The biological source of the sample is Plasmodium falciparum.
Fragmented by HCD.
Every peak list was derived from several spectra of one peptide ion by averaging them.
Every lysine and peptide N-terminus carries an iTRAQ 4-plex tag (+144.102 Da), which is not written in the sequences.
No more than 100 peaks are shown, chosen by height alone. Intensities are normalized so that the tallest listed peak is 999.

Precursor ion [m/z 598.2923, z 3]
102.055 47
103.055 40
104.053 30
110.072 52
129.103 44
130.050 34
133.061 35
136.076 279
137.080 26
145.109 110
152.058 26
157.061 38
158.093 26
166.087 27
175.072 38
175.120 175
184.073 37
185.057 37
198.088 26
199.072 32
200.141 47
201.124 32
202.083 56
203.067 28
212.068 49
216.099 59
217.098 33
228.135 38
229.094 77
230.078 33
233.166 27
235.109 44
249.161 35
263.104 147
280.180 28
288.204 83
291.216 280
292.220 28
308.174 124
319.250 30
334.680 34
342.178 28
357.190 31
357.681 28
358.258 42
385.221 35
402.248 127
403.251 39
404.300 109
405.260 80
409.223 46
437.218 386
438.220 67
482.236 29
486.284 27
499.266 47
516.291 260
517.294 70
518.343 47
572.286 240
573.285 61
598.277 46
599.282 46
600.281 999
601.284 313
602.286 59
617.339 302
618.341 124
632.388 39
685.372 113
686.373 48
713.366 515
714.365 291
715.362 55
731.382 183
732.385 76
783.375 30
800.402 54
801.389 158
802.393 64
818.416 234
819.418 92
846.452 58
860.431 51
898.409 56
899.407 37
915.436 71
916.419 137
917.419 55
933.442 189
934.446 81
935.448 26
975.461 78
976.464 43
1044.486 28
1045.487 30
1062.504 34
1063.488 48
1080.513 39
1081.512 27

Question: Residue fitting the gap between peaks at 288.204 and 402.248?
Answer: The residue matching the gap of 114.044 is asparagine (N), residue mass 114.043.

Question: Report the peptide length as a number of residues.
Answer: Residue count: 13.

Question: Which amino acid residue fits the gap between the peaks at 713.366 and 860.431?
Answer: A residue mass of 147.068, that of phenylalanine (F), matches the observed gap of 147.065.

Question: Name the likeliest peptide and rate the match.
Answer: YEYLFDSNTNNLR
Reliability: very strong, 99%

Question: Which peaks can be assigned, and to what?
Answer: 175.120 (y1), 288.204 (y2), 402.248 (y3), 516.291 (y4), 617.339 (y5), 731.382 (y6), 818.416 (y7), 933.442 (y8), 1080.513 (y9), 308.174 (b1), 437.218 (b2), 600.281 (b3), 713.366 (b4), 860.431 (b5), 975.461 (b6), 1062.504 (b7), 158.093 (y1-NH3), 385.221 (y3-NH3), 499.266 (y4-NH3), 357.190 (y6-H2O²⁺), 357.681 (y6-NH3²⁺), 800.402 (y7-H2O), 801.389 (y7-NH3), 915.436 (y8-H2O), 916.419 (y8-NH3), 1063.488 (y9-NH3), 1044.486 (b7-H2O), 280.180 (a1), 409.223 (a2), 572.286 (a3), 685.372 (a4), 175.072 (internal DS-CO), 184.073 (internal SN-H2O), 185.057 (internal DS-H2O), 198.088 (internal NT-H2O), 200.141 (internal NL-CO), 202.083 (internal SN), 203.067 (internal DS), 216.099 (internal NT), 228.135 (internal NL), 229.094 (internal NN), 235.109 (internal FD-CO), 263.104 (internal FD), 342.178 (internal NNL), 102.055 (E immonium), 136.076 (Y immonium), 145.109 (intact tag), 137.080 (Y immonium iso1), 403.251 (y3 iso1), 438.220 (b2 iso1), 517.294 (y4 iso1), 573.285 (a3 iso1), 601.284 (b3 iso1), 602.286 (b3 iso2), 618.341 (y5 iso1), 686.373 (a4 iso1), 714.365 (b4 iso1), 715.362 (b4 iso2), 732.385 (y6 iso1), 802.393 (y7-NH3 iso1), 819.418 (y7 iso1), 917.419 (y8-NH3 iso1), 934.446 (y8 iso1), 935.448 (y8 iso2), 976.464 (b6 iso1), 1045.487 (b7-H2O iso1), 1081.512 (y9 iso1)

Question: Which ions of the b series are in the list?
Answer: b1, b2, b3, b4, b5, b6 and b7.

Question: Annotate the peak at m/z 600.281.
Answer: m/z 600.281 is identified as b3, representing the first 3 residues (YEY), charge 1+.

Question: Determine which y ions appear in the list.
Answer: y1, y2, y3, y4, y5, y6, y7, y8 and y9.